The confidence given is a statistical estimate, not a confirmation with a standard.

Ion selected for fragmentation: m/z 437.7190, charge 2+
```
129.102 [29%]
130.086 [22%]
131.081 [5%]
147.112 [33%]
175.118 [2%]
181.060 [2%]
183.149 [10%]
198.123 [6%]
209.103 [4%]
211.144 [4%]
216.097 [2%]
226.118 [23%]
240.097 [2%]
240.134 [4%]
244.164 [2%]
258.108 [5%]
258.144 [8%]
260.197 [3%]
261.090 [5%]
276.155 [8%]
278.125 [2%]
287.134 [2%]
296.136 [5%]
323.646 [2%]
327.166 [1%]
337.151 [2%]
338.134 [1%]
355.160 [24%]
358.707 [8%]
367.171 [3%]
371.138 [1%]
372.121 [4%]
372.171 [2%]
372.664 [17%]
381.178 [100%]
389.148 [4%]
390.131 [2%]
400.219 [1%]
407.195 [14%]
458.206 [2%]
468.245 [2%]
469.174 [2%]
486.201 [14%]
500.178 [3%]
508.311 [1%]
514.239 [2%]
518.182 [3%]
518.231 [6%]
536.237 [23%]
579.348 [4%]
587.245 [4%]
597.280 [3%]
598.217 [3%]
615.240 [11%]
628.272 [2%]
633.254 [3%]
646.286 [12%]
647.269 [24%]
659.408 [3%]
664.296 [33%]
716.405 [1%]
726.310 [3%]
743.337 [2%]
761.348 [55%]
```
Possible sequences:
1. LPQEMEK, confident, 99%
Elemental formula: C37H63N9O13S
Calculated monoisotopic mass: 873.4266 Da
Precursor error: -3.6 ppm
Matched intensity: 85%
Backbone bonds with an ion: 6 of 6
Interpreted peaks: y1 +K = 147.112; y2 +E = 276.155; y3 +M = 407.195; y4 +E = 536.237; y5 +Q = 664.296; y6 +P = 761.348; y6(2+) = 381.178; b2 +LP = 211.144; b4 +QE = 468.245; y1-18 = 129.102; y1-17 = 130.086; y2-18 = 258.144; y4-18 = 518.231; y5-18 = 646.286; y5-17 = 647.269; y5-18(2+) = 323.646; y6-18 = 743.337; y6-18(2+) = 372.171; y6-17(2+) = 372.664; a2 = 183.149; internal PQ-28 = 198.123; internal PQ = 226.118; internal QE-18 = 240.097; internal QE = 258.108; internal EM = 261.090; internal PQE-18 = 337.151; internal PQE = 355.160; internal QEM-18 = 371.138; internal EME-18 = 372.121; internal QEM = 389.148; internal EME = 390.131; internal PQEM = 486.201; internal PQEME = 615.240

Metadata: In terms of species, the sample is from Marchantia polymorpha. Digestion enzyme: trypsin. Peptides were fragmented with HCD and the spectra were recorded on Orbitrap Exploris 480.